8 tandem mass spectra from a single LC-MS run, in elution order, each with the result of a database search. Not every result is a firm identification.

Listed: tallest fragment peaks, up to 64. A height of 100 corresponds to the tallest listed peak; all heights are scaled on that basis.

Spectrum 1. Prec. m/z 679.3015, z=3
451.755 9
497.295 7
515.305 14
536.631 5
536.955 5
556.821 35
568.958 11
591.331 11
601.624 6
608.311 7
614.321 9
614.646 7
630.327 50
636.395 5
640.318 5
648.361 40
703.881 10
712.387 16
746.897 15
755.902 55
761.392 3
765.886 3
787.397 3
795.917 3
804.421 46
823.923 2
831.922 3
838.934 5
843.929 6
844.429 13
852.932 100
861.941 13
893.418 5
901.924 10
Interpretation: YS[+79.9663]PSQNS[+79.9663]PIHHIPSRR, probability 80%; Y[+79.9663]SPSQNS[+79.9663]PIHHIPSRR, probability 15%
These differ only in where the modification sits.
Organism: Homo sapiens
Identified fragments under the best match: 755.902 [y13-98^2] | 804.421 [y14-98^2] | 648.361 [y11-98^2] | 556.821 [y9^2] | 712.387 [y12-98^2] | 515.305 [y4] | 844.429 [y14-18^2] | 591.331 [y10-98^2] | 451.755 [y7^2] | 497.295 [y4-18] | 640.318 [y10^2]

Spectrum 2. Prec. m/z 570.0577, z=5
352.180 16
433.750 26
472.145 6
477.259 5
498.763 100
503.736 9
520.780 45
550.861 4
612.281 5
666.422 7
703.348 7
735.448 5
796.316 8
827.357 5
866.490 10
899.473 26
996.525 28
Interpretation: RPNEDS[+79.9663]DEDEEKGAVVPPVHDIYR, probability 90%
Monoisotopic mass: 2845.2556 Da | Matched intensity: 62% | Bonds covered: 4 of 23 | Organism: Homo sapiens
Identified fragments: 498.763 [y8^2] | 996.525 [y8] | 899.473 [y7] | 352.180 [y5^2] | 796.316 [b7-98] | 703.348 [y5] | 827.357 [b15-98^2] | 612.281 [b5]

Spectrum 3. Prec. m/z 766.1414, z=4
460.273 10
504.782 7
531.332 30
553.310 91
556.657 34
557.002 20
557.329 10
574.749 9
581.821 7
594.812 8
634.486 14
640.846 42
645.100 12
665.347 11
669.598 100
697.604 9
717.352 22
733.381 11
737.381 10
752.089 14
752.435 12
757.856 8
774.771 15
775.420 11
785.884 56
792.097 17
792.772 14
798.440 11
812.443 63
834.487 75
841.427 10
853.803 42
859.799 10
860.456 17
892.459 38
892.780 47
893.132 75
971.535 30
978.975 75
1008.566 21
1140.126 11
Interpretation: SGLEPASS[+79.9663]PSKGSEPRPLVPPVSGHATIAR, probability 30%; S[+79.9663]GLEPASSPSKGSEPRPLVPPVSGHATIAR, probability 10%; SGLEPASSPS[+79.9663]KGSEPRPLVPPVSGHATIAR, probability 10%; SGLEPAS[+79.9663]SPSKGSEPRPLVPPVSGHATIAR, probability 5%
These differ only in where the modification sits.
Identified fragments under the best match: 553.310 [y11^2] | 834.487 [y16^2] | 978.975 [b19^2] | 812.443 [y8] | 892.459 [y26^3] | 556.657 [y16^3] | 531.332 [y5] | 1008.566 [y10] | 504.782 [y10^2]

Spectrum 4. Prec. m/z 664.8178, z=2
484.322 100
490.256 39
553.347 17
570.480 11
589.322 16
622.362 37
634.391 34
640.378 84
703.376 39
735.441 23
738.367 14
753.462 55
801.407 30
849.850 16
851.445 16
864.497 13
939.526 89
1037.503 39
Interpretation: SGFGEISS[+79.9663]PVIR, probability 85%
Monoisotopic mass: 1327.6173 Da | Matched intensity: 62% | Bonds covered: 4 of 11 | Organism: Homo sapiens
Identified fragments: 484.322 [y4] | 939.526 [y9-98] | 640.378 [y6-98] | 753.462 [y7-98] | 1037.503 [y9] | 553.347 [y5-98] | 851.445 [y7] | 738.367 [y6]

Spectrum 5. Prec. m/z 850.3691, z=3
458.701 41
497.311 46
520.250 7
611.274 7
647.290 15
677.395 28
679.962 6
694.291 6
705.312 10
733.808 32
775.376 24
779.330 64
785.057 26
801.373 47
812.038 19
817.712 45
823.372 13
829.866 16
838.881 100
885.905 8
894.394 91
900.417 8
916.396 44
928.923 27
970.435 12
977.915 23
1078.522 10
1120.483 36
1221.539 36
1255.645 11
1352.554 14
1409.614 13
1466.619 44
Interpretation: KLTAT[+79.9663]PT[+79.9663]PLGGMTGFHMQTEDR, probability 65%; KLT[+79.9663]ATPT[+79.9663]PLGGMTGFHMQTEDR, probability 25%
These differ only in where the modification sits.
Organism: Homo sapiens
Identified fragments under the best match: 838.881 [y15^2] | 779.330 [y6] | 497.311 [b5-98] | 817.712 [precursor-98^3] | 1466.619 [y13] | 916.396 [y7] | 458.701 [y7^2] | 1120.483 [y9] | 1221.539 [y10] | 733.808 [y13^2] | 928.923 [y17-98^2] | 775.376 [b7-98] | 977.915 [y17^2] | 829.866 [y15-18^2] | 1352.554 [y11] | 1409.614 [y12] | 705.312 [y12^2] | 885.905 [b16^2] | 611.274 [y10^2]

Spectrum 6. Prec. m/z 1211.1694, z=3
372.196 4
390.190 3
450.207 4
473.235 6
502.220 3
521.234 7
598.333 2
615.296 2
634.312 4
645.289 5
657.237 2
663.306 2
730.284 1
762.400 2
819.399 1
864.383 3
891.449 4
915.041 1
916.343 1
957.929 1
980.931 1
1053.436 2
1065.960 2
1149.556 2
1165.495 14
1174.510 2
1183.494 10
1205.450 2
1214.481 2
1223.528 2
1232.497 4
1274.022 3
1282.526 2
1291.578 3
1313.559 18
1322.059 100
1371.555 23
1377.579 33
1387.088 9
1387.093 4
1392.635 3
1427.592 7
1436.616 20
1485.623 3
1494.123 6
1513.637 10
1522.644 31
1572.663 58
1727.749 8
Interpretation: EFITGDVEPTDAESEWHS[+79.9663]ENEEEEKLAGDMK, probability 85%
Monoisotopic mass: 3630.4869 Da | Matched intensity: 51% | Bonds covered: 8 of 30 | Organism: Homo sapiens
Identified fragments: 1322.059 [b23-98^2] | 1572.663 [y28-98^2] | 1165.495 [y20-98^2] | 1727.749 [y15-98] | 521.234 [y5] | 473.235 [b4-18] | 645.289 [b6-18] | 372.196 [b3-18] | 891.449 [y8] | 450.207 [y4] | 634.312 [y6] | 864.383 [y15-98^2] | 1392.635 [y12] | 1214.481 [y20^2] | 663.306 [b6] | 1149.556 [y10]

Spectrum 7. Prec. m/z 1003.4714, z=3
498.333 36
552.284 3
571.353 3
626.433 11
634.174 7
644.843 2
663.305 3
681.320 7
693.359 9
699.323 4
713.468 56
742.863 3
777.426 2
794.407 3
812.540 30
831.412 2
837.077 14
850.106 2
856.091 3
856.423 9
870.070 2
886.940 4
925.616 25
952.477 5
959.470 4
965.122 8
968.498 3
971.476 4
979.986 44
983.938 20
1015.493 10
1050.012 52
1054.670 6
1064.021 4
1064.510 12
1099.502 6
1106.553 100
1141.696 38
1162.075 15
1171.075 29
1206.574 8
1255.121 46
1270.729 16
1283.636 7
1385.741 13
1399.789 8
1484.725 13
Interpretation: LSGSGPAELS[+79.9663]AGEDEEEESELVSKPLLR, probability 99%
Monoisotopic mass: 3007.3911 Da | Matched intensity: 78% | Bonds covered: 13 of 27 | Organism: Homo sapiens
Identified fragments: 1106.553 [y20-98^2] | 713.468 [y6] | 1050.012 [y19-98^2] | 1255.121 [y23-98^2] | 979.986 [y17^2] | 1141.696 [y10] | 498.333 [y4] | 812.540 [y7] | 1171.075 [y21-98^2] | 925.616 [y8] | 1270.729 [y11] | 626.433 [y5] | 1015.493 [y18^2] | 1206.574 [y22-98^2] | 1399.789 [y12] | 1283.636 [y24-98^2] | 681.320 [b8-18] | 1054.670 [y9] | 952.477 [b11-98] | 971.476 [y17-17^2] | 699.323 [b8] | 886.940 [y15^2] | 794.407 [b9-18] | 552.284 [b7-18] | 571.353 [y10^2]

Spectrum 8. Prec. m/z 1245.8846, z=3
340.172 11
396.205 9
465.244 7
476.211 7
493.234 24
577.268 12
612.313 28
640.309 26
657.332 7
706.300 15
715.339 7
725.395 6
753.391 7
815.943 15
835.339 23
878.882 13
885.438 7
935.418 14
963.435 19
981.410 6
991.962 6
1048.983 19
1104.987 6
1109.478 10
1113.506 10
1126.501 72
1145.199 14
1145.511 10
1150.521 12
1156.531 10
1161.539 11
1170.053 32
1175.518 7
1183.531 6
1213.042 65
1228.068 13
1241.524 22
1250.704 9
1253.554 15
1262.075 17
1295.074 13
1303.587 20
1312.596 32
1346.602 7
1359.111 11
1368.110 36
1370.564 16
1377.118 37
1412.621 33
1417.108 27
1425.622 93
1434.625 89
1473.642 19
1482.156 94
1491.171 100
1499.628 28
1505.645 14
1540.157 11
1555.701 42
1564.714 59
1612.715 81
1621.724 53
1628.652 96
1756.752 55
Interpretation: LGPQNFIDETS[+79.9663]DIENLLKEEEDYKEENNDSK, probability 85%; LGPQNFIDET[+79.9663]SDIENLLKEEEDYKEENNDSK, probability 15%
These differ only in where the modification sits.
Monoisotopic mass: 3734.6360 Da | Matched intensity: 58% | Bonds covered: 16 of 30 | Organism: Homo sapiens
Identified fragments under the best match: 1491.171 [y25-98^2] | 1628.652 [y13] | 1434.625 [y24-98^2] | 1126.501 [y9] | 1564.714 [y26-98^2] | 1756.752 [y14] | 1621.724 [y27-98^2] | 1377.118 [y23-98^2] | 1312.596 [y22-98^2] | 1170.053 [y19^2] | 1499.628 [y12] | 1417.108 [y23-18^2] | 640.309 [b6-17] | 493.234 [b5-17] | 835.339 [y7] | 1241.524 [y10] | 1048.983 [y17^2] | 963.435 [y8] | 1262.075 [y21-98^2] | 1370.564 [y11] | 706.300 [y6] | 935.418 [y15^2] | 878.882 [y14^2] | 1540.157 [y25^2] | 1161.539 [y19-17^2] | 1113.506 [y18^2] | 1109.478 [y9-17] | 657.332 [b6] | 715.339 [int(PQNFID)] | 753.391 [b7-17] | 885.438 [b8] | 1183.531 [b20^2] | 1104.987 [y18-17^2] | 991.962 [y16^2]

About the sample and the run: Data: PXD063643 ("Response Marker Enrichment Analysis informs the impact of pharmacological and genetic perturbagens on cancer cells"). The sample was taken from Homo sapiens. This study builds and validates an enrichment method, Response Marker Enrichment Analysis, for inferring the effects of drugs on cancer cells from proteomics data. In this phosphoproteomics set, three acute myeloid leukaemia cell lines (P31/FUJ, MV4-11, HL-60) were treated with cytarabine for 2, 6 or 24 hours or left as controls, in triplicate, to build compound activity marker signatures. Recorded for this sample: strain: HL-60; material: acute myeloid leukaemia cell line cells; health: acute myeloid leukaemia; treatment: cytarabine; dose: 2 µM; time: 2 h; extract: phosphopeptide enrichment (TiO2). The protease here was trypsin. Instrument = Q Exactive.